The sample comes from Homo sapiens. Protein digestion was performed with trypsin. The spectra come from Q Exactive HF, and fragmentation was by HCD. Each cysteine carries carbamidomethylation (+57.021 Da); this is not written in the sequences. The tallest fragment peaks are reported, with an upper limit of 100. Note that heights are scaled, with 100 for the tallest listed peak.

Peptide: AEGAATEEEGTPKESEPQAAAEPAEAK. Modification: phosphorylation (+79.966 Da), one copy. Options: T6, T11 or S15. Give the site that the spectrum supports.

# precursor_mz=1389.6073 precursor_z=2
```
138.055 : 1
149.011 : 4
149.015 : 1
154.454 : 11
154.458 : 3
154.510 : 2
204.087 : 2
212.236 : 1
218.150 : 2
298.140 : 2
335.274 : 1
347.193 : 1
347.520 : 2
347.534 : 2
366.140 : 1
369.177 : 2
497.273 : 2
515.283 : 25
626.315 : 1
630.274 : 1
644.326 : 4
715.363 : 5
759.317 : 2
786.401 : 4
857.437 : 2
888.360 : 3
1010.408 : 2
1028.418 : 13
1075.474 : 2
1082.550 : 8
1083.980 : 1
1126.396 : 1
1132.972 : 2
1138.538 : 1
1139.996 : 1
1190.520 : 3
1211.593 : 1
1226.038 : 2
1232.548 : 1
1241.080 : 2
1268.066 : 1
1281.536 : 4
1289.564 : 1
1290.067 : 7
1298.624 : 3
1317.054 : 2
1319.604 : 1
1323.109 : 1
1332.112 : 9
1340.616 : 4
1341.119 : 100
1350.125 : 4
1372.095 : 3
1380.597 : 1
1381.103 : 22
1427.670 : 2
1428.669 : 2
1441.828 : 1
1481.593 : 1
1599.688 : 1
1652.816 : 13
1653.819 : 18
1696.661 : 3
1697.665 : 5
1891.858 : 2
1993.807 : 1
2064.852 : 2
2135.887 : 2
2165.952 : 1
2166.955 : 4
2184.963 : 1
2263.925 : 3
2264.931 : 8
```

Localized to T11: AEGAATEEEGT[+79.9663]PKESEPQAAAEPAEAK. The assignment to T11 agrees with y(13) at 1298.624, y(14) at 1427.670 and y(16) at 1652.816, while the assignment to S15 does not. Ion evidence (b(7) at 630.274 and b(8) at 759.317) fits T11, not T6.

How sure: firm, 99%
Fragment ions: 218.150 y(2), 347.193 y(3), 515.283 y(5), 644.326 y(6), 715.363 y(7), 786.401 y(8), 857.437 y(9), 1082.550 y(11), 1211.593 y(12), 1298.624 y(13), 1427.670 y(14), 1652.816 y(16), 1289.564 y(25)(2+), 630.274 b(7), 759.317 b(8), 888.360 b(9), 1126.396 b(11), 1696.661 b(16), 2263.925 b(22), 497.273 y(5)-H2O, 626.315 y(6)-H2O, 1028.418 b(11)-H3PO4, 2165.952 b(22)-H3PO4, 1340.616 precursor-H3PO4(2+), 1380.597 precursor-H2O(2+), 1381.103 precursor-NH3(2+), 298.140 internal-AEP, 369.177 internal-AAEP, 1428.669 y(14)+i, 1653.819 y(16)+i, 1697.665 b(16)+i